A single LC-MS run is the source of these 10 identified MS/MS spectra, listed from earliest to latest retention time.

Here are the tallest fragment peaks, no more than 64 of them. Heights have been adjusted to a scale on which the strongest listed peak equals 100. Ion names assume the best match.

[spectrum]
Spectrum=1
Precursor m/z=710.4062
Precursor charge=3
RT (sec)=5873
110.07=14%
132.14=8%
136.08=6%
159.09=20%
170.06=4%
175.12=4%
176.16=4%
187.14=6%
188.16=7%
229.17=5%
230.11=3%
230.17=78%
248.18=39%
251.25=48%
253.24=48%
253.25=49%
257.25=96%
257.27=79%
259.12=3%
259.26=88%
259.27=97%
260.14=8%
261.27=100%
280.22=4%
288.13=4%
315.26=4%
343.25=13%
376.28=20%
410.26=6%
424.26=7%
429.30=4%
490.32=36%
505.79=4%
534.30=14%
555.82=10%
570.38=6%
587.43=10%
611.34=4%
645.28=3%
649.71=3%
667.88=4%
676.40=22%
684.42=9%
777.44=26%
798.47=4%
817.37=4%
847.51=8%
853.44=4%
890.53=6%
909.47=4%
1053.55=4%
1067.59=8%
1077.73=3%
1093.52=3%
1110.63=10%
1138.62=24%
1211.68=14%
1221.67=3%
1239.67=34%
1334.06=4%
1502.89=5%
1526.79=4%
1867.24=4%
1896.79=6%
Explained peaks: y1 +K(tmt) 376.28 | y2 +N 490.32 | y3 +W 676.40 | y4 +T 777.44 | y5 +L 890.53 | b1 +(tmt)-K(tmt) 587.43 | b3 +ME 847.51 | b3^2 424.26 | b4^2 +Y 505.79 | b5 +G 1067.59 | b5^2 534.30 | b6 +A 1138.62 | b7 +T 1239.67 | b7-18 1221.67 | b7-18^2 611.34 | b8-18^2 667.88 | a6 1110.63 | a7 1211.68 | internal GAT 230.11 | immonium Y 136.08 | immonium W 159.09 | whole tag 230.17
Leading candidate: (tmt)-K(tmt)MEYGATLTWNK(tmt) (confident, 99%)
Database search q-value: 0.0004
Precursor neutral mass: 2128.197 Da
Residues the ladder does not order: M2-E3

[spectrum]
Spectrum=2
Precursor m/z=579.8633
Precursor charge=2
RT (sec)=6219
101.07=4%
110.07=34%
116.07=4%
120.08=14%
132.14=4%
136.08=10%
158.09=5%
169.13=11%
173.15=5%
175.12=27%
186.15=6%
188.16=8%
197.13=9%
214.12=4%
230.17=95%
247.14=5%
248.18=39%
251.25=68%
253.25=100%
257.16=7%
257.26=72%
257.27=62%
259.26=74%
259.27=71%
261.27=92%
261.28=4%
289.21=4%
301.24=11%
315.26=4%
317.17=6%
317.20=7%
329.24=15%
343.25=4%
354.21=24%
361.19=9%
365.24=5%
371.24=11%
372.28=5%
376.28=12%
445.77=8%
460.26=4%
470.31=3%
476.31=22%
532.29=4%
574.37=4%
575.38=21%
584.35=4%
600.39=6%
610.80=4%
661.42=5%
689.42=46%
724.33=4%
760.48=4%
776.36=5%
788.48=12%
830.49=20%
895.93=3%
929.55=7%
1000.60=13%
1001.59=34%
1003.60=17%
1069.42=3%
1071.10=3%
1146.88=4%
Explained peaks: y1 +R 175.12 | y3 +PV 371.24 | y4 +V 470.31 | y5 +N 584.35 | y7 +FV 830.49 | b1 +(tmt)-V 329.24 | b2 +F 476.31 | b3 +V 575.38 | b4 +N 689.42 | b5 +V 788.48 | y1-17 158.09 | y2-17 257.16 | y3-17 354.21 | a1 301.24 | a4 661.42 | immonium F 120.08 | whole tag 230.17
Leading candidate: (tmt)-VFVNVPVR (confident, 99%)
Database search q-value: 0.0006
Precursor neutral mass: 1157.712 Da
Residues the ladder does not order: P6-V7

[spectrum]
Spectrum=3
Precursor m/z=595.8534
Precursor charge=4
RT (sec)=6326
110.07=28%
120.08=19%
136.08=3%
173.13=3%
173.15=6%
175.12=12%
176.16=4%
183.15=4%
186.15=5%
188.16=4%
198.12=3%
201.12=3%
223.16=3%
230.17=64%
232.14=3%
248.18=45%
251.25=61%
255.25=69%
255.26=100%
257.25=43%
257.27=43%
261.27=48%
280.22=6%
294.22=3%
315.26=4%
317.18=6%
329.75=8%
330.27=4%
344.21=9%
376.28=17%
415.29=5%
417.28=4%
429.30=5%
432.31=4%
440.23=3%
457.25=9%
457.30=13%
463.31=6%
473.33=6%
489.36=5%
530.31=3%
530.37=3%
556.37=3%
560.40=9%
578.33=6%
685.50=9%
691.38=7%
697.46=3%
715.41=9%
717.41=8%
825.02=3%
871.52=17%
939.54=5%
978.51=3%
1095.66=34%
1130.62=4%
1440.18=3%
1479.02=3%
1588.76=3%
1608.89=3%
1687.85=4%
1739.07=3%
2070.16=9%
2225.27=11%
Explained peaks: y1 +R 175.12 | y2 +G 232.14 | y4 +PQ 457.25 | y6 +GK(tmt) 871.52 | b1^2 +(tmt)-K(tmt) 294.22 | b3^2 +VF 417.28 | b5 +FD 1095.66 | y4-17 440.23 | immonium F 120.08 | whole tag 230.17
Leading candidate: (tmt)-K(tmt)VFFDVSIDGK(tmt)PQGR (fairly confident, 90%)
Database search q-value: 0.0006
Precursor neutral mass: 2379.384 Da
Residues the ladder does not order: V2-F3, F4-D5, V6-D9, G10-K11, P12-Q13

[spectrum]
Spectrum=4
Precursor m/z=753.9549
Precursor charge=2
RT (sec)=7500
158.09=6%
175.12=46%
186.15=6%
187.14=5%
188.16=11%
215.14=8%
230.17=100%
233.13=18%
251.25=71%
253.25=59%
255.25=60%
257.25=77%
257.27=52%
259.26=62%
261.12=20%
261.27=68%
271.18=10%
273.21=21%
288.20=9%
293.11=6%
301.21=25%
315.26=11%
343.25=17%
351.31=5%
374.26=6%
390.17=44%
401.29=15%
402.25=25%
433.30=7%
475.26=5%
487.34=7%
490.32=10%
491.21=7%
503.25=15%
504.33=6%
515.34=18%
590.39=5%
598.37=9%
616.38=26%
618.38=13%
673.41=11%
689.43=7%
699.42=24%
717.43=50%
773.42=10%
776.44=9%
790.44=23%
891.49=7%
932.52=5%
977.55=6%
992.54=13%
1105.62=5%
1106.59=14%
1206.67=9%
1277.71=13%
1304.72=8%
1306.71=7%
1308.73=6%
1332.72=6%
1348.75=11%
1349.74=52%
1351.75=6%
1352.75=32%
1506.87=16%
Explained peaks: y2 +GK(tmt) 433.30 | y3 +A 504.33 | y6 +SNA 776.44 | b1 +(tmt)-L 343.25 | b2 +F 490.32 | b3 +Q 618.38 | a1 315.26 | a3 590.39 | whole tag 230.17
Leading candidate: (tmt)-LFQLSNAAGK(tmt) (fairly confident, 90%)
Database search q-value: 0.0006
Precursor neutral mass: 1505.895 Da
Residues the ladder does not order: S5-A7, G9-K10
Further peaks fit a co-eluting peptide: (tmt)-ATLTTPYEIIR, charge 2, m/z 753.94; its peaks: y1 175.12 | y2 288.20 | y3 401.29 | b2 402.25 | b3 515.34 | b4 616.38 | b5 717.43 | y6 790.44 | y7 891.49 | b7 977.55 | y8 992.54 | y9 1105.62 | b8 1106.59 | y10 1206.67

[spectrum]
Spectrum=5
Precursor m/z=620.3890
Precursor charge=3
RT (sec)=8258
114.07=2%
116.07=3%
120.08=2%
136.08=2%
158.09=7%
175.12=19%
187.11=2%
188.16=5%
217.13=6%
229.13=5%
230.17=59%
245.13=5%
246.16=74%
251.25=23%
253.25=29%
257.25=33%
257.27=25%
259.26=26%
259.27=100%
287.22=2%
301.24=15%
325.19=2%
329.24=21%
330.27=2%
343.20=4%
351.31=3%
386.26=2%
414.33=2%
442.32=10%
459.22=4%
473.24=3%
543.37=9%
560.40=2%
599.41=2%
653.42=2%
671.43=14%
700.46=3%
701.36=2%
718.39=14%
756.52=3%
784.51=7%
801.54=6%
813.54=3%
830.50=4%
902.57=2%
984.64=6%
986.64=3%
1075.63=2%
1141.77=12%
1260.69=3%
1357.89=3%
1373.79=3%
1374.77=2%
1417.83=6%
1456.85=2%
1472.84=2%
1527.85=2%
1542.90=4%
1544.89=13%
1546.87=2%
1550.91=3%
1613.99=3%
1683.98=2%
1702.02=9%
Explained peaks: y1 +R 175.12 | y2 +A 246.16 | y6 718.39 | y10 1417.83 | b1 +(tmt)-V 329.24 | b2 +I 442.32 | b3 +T 543.37 | b4 +Q 671.43 | b5 +L 784.51 | b6 +K(tmt) 1141.77 | b10 1613.99 | y1-17 158.09 | y2-17 229.13 | y6-17 701.36 | b4-18 653.42 | a1 301.24 | a2 414.33 | a5 756.52 | internal ITQ-18 325.19 | internal ITQ 343.20 | internal PFLD 473.24 | internal QLK(tmt) 599.41 | internal TQLK(tmt) 700.46 | immonium F 120.08 | whole tag 230.17
Leading candidate: (tmt)-VITQLK(tmt)PFLDAR (confident, 99%)
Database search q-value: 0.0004
Precursor neutral mass: 1858.145 Da
Residues the ladder does not order: P7-D10

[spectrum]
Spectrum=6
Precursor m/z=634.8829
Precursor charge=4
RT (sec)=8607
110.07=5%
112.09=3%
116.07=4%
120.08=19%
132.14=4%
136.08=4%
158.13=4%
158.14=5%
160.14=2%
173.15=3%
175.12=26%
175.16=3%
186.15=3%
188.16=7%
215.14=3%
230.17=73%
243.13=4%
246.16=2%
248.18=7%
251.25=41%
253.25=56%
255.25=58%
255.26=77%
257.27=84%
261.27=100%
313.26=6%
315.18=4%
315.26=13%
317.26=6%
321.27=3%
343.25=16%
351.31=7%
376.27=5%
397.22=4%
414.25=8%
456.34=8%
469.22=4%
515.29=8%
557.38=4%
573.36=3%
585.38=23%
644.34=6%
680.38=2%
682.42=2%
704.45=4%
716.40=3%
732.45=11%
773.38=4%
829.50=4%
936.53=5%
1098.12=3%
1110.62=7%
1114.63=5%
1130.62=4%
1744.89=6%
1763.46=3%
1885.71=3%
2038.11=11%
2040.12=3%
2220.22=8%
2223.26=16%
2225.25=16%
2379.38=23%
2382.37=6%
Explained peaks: y1 +R 175.12 | y2 +A 246.16 | y4 +PA 414.25 | y5 +T 515.29 | y6 +E 644.34 | y7 +E 773.38 | y11^2 829.50 | b1 +(tmt)-I 343.25 | b2 +L 456.34 | b3 +E 585.38 | b4 +F 732.45 | b6 +FG 936.53 | y4-17 397.22 | a1 315.26 | a3 557.38 | a4 704.45 | immonium R-17 112.09 | immonium F 120.08 | whole tag 230.17
Leading candidate: (tmt)-ILEFFGLK(tmt)K(tmt)EETPAAR (confident, 99%)
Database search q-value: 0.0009
Precursor neutral mass: 2535.502 Da
Residues the ladder does not order: L7-K9, P13-A14

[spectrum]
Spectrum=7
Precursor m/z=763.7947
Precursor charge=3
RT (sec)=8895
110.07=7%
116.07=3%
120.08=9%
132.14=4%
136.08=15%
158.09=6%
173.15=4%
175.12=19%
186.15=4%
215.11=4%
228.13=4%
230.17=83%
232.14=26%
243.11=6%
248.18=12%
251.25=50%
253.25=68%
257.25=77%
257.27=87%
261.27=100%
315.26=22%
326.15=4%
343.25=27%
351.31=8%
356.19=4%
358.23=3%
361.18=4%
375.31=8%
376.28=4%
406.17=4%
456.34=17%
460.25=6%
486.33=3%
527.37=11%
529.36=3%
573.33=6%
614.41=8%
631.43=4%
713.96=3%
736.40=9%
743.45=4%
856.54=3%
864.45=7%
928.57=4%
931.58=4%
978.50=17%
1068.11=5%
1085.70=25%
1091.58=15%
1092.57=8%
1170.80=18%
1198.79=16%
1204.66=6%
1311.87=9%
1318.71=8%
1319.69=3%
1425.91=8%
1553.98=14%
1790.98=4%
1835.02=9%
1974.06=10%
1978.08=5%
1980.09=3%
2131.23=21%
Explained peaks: y1 +R 175.12 | y2 +G 232.14 | y3 +E 361.18 | y4 +V 460.25 | y5 +L 573.33 | y6 +Y 736.40 | y7 +Q 864.45 | y8 +N 978.50 | y9 +L 1091.58 | y10 +I 1204.66 | y11 +N 1318.71 | b1 +(tmt)-L 343.25 | b2 +L 456.34 | b3 +A 527.37 | b4 +S 614.41 | b5^2 +K(tmt) 486.33 | b6 +N 1085.70 | b7 +I 1198.79 | b8 +L 1311.87 | b9 +N 1425.91 | b10 +Q 1553.98 | y1-17 158.09 | y2-17 215.11 | a1 315.26 | a7 1170.80 | internal LNQ 356.19 | internal NQY 406.17 | immonium Y 136.08 | whole tag 230.17
Leading candidate: (tmt)-LLASK(tmt)NILNQYLVEGR (confident, 99%)
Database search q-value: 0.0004
Precursor neutral mass: 2288.362 Da
Residues the ladder does not order: none

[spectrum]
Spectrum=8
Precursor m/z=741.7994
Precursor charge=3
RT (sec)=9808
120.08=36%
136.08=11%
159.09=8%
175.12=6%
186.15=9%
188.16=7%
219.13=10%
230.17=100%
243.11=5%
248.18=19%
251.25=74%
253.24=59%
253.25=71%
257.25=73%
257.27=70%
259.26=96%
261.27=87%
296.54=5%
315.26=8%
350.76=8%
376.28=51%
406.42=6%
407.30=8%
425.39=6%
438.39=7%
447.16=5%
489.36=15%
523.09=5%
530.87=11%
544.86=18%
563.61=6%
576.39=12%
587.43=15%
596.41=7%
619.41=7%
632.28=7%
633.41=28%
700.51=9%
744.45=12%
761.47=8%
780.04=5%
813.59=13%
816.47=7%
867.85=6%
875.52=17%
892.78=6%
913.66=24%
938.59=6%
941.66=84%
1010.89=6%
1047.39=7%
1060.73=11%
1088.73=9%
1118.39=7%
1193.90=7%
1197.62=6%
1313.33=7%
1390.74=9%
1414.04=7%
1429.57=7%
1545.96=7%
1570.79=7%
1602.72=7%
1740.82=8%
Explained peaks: y1 +K(tmt) 376.28 | y2 +I 489.36 | y3 +S 576.39 | y4 +G 633.41 | y5 +Q 761.47 | y6 +N 875.52 | b1 +(tmt)-K(tmt) 587.43 | b2 +L 700.51 | b2^2 350.76 | b3 +L 813.59 | b3^2 407.30 | b4 +Q 941.66 | b5 +F 1088.73 | b5^2 544.86 | y5-17 744.45 | a4 913.66 | a5 1060.73 | immonium F 120.08 | whole tag 230.17
Leading candidate: (tmt)-K(tmt)LLQFFLNQGSIK(tmt) (confident, 99%)
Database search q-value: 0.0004
Precursor neutral mass: 2222.376 Da
Residues the ladder does not order: F6-L7

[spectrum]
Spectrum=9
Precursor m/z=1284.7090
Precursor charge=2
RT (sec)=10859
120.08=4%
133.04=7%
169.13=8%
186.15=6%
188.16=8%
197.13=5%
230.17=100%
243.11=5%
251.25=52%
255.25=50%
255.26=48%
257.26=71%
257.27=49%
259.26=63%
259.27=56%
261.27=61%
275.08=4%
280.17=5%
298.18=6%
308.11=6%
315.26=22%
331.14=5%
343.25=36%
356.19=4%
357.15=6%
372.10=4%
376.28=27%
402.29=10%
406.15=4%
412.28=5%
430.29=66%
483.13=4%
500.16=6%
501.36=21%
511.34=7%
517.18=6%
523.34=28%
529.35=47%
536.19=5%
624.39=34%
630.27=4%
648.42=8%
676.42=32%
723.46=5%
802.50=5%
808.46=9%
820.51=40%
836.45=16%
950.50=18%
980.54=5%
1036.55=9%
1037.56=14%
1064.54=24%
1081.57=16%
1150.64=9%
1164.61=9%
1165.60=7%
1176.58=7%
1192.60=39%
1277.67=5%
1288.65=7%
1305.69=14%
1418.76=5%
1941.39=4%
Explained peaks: y1 +K(tmt) 376.28 | y2 +F 523.34 | y3 +T 624.39 | y4 +V 723.46 | y5 +P 820.51 | y6 +C(cam) 980.54 | y7 +G 1037.56 | y8 +L 1150.64 | b1 +(tmt)-L 343.25 | b2 +S 430.29 | b3 +V 529.35 | b4 +F 676.42 | b5 +C(cam) 836.45 | b6 +N 950.50 | b7 +N 1064.54 | b8 +Q 1192.60 | b9 +L 1305.69 | b10 +I 1418.76 | y5-18 802.50 | b2-18 412.28 | b3-18 511.34 | b9-17 1288.65 | a1 315.26 | a2 402.29 | a3 501.36 | a4 648.42 | a5 808.46 | a7 1036.55 | a8 1164.61 | internal PV-28 169.13 | internal PV 197.13 | internal NQ 243.11 | internal C(cam)N 275.08 | internal PVT-18 280.17 | internal PVT 298.18 | internal FC(cam) 308.11 | internal LGC(cam) 331.14 | internal NQL 356.19 | internal NNQ 357.15 | internal C(cam)NNQ 517.18 | internal FC(cam)NN 536.19 | immonium F 120.08 | immonium C(cam) 133.04 | whole tag 230.17
Leading candidate: (tmt)-LSVFC(cam)NNQLILGC(cam)PVTFK(tmt) (confident, 99%)
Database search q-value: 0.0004
Precursor neutral mass: 2567.403 Da
Residues the ladder does not order: none

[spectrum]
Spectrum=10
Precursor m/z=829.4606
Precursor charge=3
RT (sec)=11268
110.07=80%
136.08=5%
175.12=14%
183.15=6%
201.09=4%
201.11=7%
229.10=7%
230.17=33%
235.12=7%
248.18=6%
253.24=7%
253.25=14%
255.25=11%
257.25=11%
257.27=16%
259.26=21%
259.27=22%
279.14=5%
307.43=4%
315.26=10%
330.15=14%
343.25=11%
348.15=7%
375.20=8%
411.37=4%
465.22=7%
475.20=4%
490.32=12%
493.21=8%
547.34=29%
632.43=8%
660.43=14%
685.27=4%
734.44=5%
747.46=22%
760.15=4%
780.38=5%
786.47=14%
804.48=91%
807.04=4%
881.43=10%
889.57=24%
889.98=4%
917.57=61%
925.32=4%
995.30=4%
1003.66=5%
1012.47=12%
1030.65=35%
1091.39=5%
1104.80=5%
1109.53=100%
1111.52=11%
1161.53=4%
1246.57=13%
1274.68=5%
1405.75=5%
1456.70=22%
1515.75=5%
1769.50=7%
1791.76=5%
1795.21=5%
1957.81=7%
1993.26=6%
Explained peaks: y1 +R 175.12 | y3 +AE 375.20 | y6 +YIE 780.38 | y7 +T 881.43 | y8 +M 1012.47 | y9 +P 1109.53 | y10 +H 1246.57 | b1 +(tmt)-L 343.25 | b2 +F 490.32 | b3 +G 547.34 | b4 +L 660.43 | b5 +S 747.46 | b6 +G 804.48 | b7 +L 917.57 | b8 +L 1030.65 | b6-18 786.47 | a1 315.26 | a4 632.43 | a7 889.57 | internal EA 201.09 | internal PM-28 201.11 | internal PM 229.10 | internal HP 235.12 | internal PMT 330.15 | internal PMTY 493.21 | immonium H 110.07 | immonium Y 136.08 | whole tag 230.17
Leading candidate: (tmt)-LFGLSGLLPIHPMTYIEAER (confident, 99%)
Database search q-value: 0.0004
Precursor neutral mass: 2485.360 Da
Residues the ladder does not order: P9-I10, Y15-E17, A18-E19

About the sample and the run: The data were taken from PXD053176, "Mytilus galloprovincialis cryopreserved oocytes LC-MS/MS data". In terms of species, the sample is from Mytilus galloprovincialis. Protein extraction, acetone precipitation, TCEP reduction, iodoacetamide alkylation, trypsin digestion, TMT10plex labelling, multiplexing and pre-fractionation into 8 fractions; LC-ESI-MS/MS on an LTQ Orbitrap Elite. The sample: material: oocytes; multiplexed conditions: seawater control, DMSO 1.5 M, ethylene glycol 1.5 M, each cryoprotectant with flash freezing or monitored slow freezing; fraction: 8. Digestion protease: trypsin. The instrument in this experiment was LTQ Orbitrap Elite.